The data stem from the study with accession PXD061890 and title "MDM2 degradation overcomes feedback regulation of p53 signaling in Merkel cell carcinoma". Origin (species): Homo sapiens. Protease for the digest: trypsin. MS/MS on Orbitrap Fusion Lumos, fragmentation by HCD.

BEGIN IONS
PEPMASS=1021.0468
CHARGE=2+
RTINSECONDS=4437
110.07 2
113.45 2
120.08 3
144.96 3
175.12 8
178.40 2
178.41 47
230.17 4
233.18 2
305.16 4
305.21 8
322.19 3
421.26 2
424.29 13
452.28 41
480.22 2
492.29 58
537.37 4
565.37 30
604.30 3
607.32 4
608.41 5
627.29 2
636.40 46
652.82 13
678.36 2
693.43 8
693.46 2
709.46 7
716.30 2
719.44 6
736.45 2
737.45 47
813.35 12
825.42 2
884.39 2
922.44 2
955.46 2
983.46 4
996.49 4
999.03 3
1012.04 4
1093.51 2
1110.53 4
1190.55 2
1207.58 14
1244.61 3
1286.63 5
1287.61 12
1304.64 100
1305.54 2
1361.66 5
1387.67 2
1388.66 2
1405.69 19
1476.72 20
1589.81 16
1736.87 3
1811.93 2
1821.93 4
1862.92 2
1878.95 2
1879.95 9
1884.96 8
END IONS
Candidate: [TMTpro]-FLATPPNGNFADAVFR (99%)
Monoisotopic mass: 2040.0754 Da
Precursor error: +1.8 ppm
Matched intensity: 79%
Bonds covered: 14 of 15
From protein: DnaJ homolog subfamily C member 13 (DNAJC13, O75165)
Organism: Homo sapiens
Observed mass: 2040.079 Da
Fragment matches: 1304.64 [y12], 492.29 [y4], 737.45 [b4], 636.40 [b3], 452.28 [b1], 565.37 [b2], 1476.72 [y14], 1405.69 [y13], 1589.81 [y15], 1207.58 [y11], 652.82 [y12 2+], 424.29 [a1], 1287.61 [y12-NH3], 175.12 [y1], 305.21 [intact tag], 709.46 [a4], 719.44 [b4-H2O], 1286.63 [y12-H2O], 608.41 [a3], 537.37 [a2], 996.49 [y9], 1110.53 [y10], 305.16 [y2-NH3], 1012.04 [prec-H2O 2+], 607.32 [y5], 322.19 [y2], 604.30 [y11 2+], 120.08 [imm(F)], 480.22 [int(PPNGN)], 678.36 [y6], 1388.66 [y13-NH3], 1387.67 [y13-H2O], 1093.51 [y10-NH3], 825.42 [y7], 922.44 [y8-NH3], 627.29 [int(PPNGNF)], 1190.55 [y11-NH3], 421.26 [y3]